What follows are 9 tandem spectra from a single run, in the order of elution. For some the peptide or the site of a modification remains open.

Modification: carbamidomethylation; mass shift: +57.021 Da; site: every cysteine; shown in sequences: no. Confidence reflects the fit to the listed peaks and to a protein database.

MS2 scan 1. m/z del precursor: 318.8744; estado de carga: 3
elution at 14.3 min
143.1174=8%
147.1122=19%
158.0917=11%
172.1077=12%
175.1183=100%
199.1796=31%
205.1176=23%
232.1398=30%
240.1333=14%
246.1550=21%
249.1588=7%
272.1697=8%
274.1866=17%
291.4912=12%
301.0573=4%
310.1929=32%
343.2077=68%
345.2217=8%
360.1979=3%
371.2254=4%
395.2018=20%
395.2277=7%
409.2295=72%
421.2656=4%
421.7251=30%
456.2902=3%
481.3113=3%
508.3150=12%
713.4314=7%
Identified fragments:
175.1183	y1 +R
246.1550	y2 +A
343.2077	y3 +P
172.1077	y3 2+
456.2902	y4 +L
713.4314	y6 +EK
421.2656	y7 2+ +K
371.2254	b3 +IKE
158.0917	y1-NH3
481.3113	b4-H2O
Peptide call: IKEKLPAR (very high, 99%)
Precursor mass error: -0.9 ppm
Share of listed intensity explained: 40%
Stretches of unproven order: none

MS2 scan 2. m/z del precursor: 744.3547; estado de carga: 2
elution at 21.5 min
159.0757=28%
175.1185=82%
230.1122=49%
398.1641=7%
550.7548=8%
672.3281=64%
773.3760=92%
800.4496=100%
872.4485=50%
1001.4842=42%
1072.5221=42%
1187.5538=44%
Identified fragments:
175.1185	y1 +R
672.3281	y6
773.3760	y7 +T
872.4485	y8 +V
1001.4842	y9 +E
1072.5221	y10 +A
1187.5538	y11 +D
159.0757	b2 +SA
230.1122	b3 +A
398.1641	b5-H2O
Peptide call: SAAADAEVTGPDEVR (very high, 99%)
Precursor mass error: +3.3 ppm
Share of listed intensity explained: 82%
Stretches of unproven order: S1-A2, G10-V14

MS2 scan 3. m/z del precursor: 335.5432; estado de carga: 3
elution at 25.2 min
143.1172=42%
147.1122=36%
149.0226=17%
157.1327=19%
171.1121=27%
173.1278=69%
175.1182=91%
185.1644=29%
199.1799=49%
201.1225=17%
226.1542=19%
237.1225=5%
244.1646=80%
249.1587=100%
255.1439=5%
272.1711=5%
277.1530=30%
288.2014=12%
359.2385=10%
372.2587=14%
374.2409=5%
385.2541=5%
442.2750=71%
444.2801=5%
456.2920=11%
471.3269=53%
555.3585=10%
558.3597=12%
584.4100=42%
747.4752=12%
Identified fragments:
147.1122	y1 +K
244.1646	y2 +P
372.2587	y3 +K
471.3269	y4 +V
584.4100	y5 +I
747.4752	y6 +Y
374.2409	y6 2+
226.1542	y2-H2O
Peptide call: GSIYIVKPK (very high, 99%)
Precursor mass error: +1.1 ppm
Share of listed intensity explained: 29%
Stretches of unproven order: G1-I3

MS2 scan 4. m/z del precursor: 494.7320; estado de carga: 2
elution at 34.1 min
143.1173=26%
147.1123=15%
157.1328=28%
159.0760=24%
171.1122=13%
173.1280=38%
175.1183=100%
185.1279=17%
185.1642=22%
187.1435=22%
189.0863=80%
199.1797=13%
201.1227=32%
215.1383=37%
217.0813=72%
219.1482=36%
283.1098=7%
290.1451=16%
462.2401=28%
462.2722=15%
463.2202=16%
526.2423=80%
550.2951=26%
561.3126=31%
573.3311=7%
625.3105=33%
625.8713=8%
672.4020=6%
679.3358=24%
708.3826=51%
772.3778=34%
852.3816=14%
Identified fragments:
175.1183	y1 +R
526.2423	y4 +FM(+15.99)G
625.3105	y5 +V
772.3778	y6 +F
217.0813	b2 +SE
463.2202	b4 +FV
561.3126	y5-CH4SO
708.3826	y6-CH4SO
189.0863	a2
Peptide call: SEFVFM(+15.99)GR (high, 95%)
Precursor mass error: +1.1 ppm
Share of listed intensity explained: 51%
Stretches of unproven order: S1-E2, F5-G7

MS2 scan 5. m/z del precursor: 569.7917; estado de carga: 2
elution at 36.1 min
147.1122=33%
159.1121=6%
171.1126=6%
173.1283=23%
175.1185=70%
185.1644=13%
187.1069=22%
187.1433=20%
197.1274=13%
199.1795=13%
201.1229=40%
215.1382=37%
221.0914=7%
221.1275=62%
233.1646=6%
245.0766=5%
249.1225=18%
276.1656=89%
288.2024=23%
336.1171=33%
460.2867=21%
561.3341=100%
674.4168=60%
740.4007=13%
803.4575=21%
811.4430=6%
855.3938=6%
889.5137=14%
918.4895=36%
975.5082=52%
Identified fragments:
175.1185	y1 +R
288.2024	y2 +L
460.2867	y4 +TA
561.3341	y5 +T
674.4168	y6 +L
803.4575	y7 +E
918.4895	y8 +D
975.5082	y9 +G
221.0914	b2 +YG
336.1171	b3 +D
187.1433	internal-LT-CO
197.1274	internal-LT-H2O
215.1382	internal-LT
245.0766	internal-DE
Peptide call: YGDELTTALR (very high, 99%)
Precursor mass error: +2.0 ppm
Share of listed intensity explained: 58%
Stretches of unproven order: T7-A8

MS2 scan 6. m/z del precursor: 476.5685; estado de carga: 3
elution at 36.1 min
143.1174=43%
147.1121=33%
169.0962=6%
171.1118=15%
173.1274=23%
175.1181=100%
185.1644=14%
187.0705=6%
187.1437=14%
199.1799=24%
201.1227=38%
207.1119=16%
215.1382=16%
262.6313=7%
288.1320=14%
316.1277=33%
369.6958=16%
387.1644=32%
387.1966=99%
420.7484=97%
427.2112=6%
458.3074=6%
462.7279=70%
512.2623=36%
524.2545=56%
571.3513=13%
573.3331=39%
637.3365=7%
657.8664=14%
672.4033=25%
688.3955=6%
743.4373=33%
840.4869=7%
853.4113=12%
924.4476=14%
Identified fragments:
175.1181	y1 +R
387.1966	y3 +PD
524.2545	y4 +H
262.6313	y4 2+
637.3365	y5 +L
369.6958	y6 2+ +T
853.4113	y7 +D
427.2112	y7 2+
924.4476	y8 +A
462.7279	y8 2+
512.2623	y9 2+ +V
187.0705	b2 +EG
316.1277	b3-H2O
387.1644	b4-H2O
143.1174	internal-AV-CO
171.1118	internal-AV
187.1437	internal-TL-CO
215.1382	internal-TL
Peptide call: EGFAVADTLHPDR (very high, 99%)
Precursor mass error: -0.3 ppm
Share of listed intensity explained: 59%
Stretches of unproven order: E1-G2, F3-A4, P11-D12

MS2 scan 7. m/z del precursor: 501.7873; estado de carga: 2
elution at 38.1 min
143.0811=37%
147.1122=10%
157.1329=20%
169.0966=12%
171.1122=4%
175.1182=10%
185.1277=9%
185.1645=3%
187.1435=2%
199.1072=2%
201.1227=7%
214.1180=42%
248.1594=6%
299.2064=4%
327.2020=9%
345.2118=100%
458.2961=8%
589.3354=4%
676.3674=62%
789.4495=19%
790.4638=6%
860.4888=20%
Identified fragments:
147.1122	y1 +K
248.1594	y2 +T
345.2118	y3 +P
458.2961	y4 +I
589.3354	y5 +M
676.3674	y6 +S
789.4495	y7 +L
860.4888	y8 +A
143.0811	b2 +AA
214.1180	b3 +A
327.2020	b4 +L
299.2064	a4
157.1329	internal-AL-CO
171.1122	internal-PT-CO
185.1277	internal-AL
199.1072	internal-PT
201.1227	internal-LS
Peptide call: AAALSMIPTK (very high, 99%)
Precursor mass error: +2.1 ppm
Share of listed intensity explained: 91%
Stretches of unproven order: none

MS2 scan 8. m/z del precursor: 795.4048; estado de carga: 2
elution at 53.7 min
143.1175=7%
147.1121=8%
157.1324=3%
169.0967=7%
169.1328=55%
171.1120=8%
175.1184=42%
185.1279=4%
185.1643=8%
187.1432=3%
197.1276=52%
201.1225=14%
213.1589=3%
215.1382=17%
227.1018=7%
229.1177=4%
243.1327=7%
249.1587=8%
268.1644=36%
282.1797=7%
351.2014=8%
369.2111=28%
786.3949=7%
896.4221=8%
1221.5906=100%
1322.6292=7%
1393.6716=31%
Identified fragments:
175.1184	y1 +R
896.4221	y7
1221.5906	y10 +PEV
1322.6292	y11 +T
1393.6716	y12 +A
197.1276	b2 +PV
268.1644	b3 +A
369.2111	b4 +T
351.2014	b4-H2O
169.1328	a2
786.3949	p-H2O 2+
143.1175	internal-VA-CO
171.1120	internal-VA
201.1225	internal-EV-CO
227.1018	internal-PE
229.1177	internal-EV
Peptide call: PVATPEVYAQMIDR (moderate, 70%); else PVATPEVYAQMLDR (very low, 15%)

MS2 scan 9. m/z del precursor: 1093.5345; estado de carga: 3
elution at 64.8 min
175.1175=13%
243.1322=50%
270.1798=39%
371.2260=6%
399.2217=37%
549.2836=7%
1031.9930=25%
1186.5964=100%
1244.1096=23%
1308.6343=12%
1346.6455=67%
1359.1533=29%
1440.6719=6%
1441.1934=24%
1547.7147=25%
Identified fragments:
549.2836	y5
1346.6455	y12
1547.7147	y14 +SN
1031.9930	y19 2+
1186.5964	y22 2+ +PIV
1244.1096	y23 2+ +D
1308.6343	y24 2+ +E
1359.1533	y25 2+ +T
1440.6719	y26 2+ +Y
270.1798	b3 +GVL
399.2217	b4 +E
371.2260	a4
243.1322	internal-LE
Peptide call: GVLEYTEDPIVSTDIVSNPHTSIFDATETK (high, 90%)
Precursor mass error: -1.9 ppm
Share of listed intensity explained: 92%
Stretches of unproven order: G1-L3, P9-V11, S12-V16, S17-N18, P19-D25, A26-K30

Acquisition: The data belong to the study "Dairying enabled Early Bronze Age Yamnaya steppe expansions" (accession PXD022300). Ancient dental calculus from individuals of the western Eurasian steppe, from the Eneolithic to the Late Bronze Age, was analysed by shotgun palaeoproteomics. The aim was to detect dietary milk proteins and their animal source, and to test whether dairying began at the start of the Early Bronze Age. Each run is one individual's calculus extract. Sample conditions: organism: Homo sapiens; material: dental calculus (ancient). Enzyme: trypsin. The experiment used Q Exactive HF as its mass spectrometer.